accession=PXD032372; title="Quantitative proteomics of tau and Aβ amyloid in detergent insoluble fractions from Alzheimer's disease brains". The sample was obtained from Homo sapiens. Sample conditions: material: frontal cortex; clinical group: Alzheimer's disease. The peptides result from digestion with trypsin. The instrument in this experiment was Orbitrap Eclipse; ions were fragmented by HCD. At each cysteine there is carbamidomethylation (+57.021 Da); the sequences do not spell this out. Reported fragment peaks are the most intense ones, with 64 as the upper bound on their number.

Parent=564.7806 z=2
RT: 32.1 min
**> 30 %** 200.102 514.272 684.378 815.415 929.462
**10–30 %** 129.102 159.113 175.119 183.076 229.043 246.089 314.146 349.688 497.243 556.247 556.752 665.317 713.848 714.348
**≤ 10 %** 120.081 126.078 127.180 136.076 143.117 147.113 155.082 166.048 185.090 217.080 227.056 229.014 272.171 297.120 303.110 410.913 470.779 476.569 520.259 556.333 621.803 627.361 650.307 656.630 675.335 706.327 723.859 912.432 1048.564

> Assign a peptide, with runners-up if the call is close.
AQNMGLPQNR
Match confidence: 99%

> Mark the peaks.
175.119 (y1), 514.272 (y4), 627.361 (y5), 684.378 (y6), 815.415 (y7), 929.462 (y8), 200.102 (b2), 314.146 (b3), 497.243 (y4-NH3), 912.432 (y8-NH3), 183.076 (b2-NH3), 297.120 (b3-NH3), 246.089 (int(NM)), 303.110 (int(NMG))